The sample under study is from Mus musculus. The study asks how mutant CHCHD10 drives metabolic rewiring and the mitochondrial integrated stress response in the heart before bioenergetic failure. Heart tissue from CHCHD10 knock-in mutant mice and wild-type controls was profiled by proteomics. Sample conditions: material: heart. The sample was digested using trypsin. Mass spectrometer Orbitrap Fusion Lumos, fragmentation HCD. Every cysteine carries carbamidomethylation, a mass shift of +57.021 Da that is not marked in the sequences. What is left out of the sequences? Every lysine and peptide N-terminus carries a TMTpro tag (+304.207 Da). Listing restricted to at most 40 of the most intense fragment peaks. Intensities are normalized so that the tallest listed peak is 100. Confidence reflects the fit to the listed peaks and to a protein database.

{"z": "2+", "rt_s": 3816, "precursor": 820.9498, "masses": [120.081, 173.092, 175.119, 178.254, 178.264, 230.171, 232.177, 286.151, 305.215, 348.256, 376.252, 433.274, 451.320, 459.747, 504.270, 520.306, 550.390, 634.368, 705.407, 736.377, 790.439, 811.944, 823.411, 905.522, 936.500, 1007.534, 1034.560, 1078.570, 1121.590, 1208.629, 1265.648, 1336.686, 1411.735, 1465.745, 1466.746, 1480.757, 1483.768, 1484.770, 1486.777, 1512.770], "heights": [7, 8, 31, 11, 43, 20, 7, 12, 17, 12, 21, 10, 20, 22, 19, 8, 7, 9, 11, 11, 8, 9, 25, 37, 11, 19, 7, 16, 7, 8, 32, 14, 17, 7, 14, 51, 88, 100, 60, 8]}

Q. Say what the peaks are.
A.
- y1, 175.119
- y5, 634.368
- y6, 705.407
- y8, 905.522
- y9, 1034.560
- y10, 1121.590
- y11, 1208.629
- y12, 1265.648
- b1, 376.252
- b2, 433.274
- b3, 520.306
- b5, 736.377
- b6, 823.411
- b7, 936.500
- b8, 1007.534
- b9, 1078.570
- y2-NH3, 286.151
- a1, 348.256
- prec-H2O++, 811.944
- immonium F, 120.081
- intact tag, 305.215

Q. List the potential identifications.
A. AGSSESIAAFIQR
Confidence: near certain

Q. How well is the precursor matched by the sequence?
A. The error is -0.2 ppm, given a calculated m/z of 820.9500.

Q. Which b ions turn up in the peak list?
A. b1, b2, b3, b5, b6, b7, b8 and b9.

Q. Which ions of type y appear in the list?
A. y1, y5, y6, y8, y9, y10, y11 and y12.